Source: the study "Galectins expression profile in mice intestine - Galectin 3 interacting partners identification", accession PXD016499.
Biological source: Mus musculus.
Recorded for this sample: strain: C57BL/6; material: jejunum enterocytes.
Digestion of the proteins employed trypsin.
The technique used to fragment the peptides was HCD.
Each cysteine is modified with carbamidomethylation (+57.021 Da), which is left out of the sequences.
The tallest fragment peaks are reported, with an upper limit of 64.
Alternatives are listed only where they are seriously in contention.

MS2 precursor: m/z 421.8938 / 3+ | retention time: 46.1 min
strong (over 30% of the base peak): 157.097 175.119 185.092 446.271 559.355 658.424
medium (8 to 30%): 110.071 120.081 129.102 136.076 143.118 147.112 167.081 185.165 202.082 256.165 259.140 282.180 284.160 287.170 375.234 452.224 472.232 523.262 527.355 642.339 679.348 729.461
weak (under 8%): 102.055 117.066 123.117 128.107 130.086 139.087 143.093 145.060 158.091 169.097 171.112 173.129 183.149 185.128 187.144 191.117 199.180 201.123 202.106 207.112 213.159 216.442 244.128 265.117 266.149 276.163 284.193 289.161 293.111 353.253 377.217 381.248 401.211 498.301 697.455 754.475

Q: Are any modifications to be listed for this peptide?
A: No reportable modification.

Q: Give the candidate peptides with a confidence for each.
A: KDDILGVAYNR
Reliability: 99%

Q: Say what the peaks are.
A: 136.076 (imm Y), 158.091 (y1-NH3), 175.119 (y1), 244.128 (b2), 284.160 (b5-H2O^2+), 289.161 (y2), 452.224 (y3), 472.232 (b4), 523.262 (y4), 642.339 (b6), 679.348 (y6)

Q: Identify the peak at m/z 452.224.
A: The ion observed at m/z 452.224 is y3. It represents the last 3 residues (YNR), charge 1+.

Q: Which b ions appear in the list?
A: b2, b4 and b6.

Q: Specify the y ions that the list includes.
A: y1, y2, y3, y4 and y6.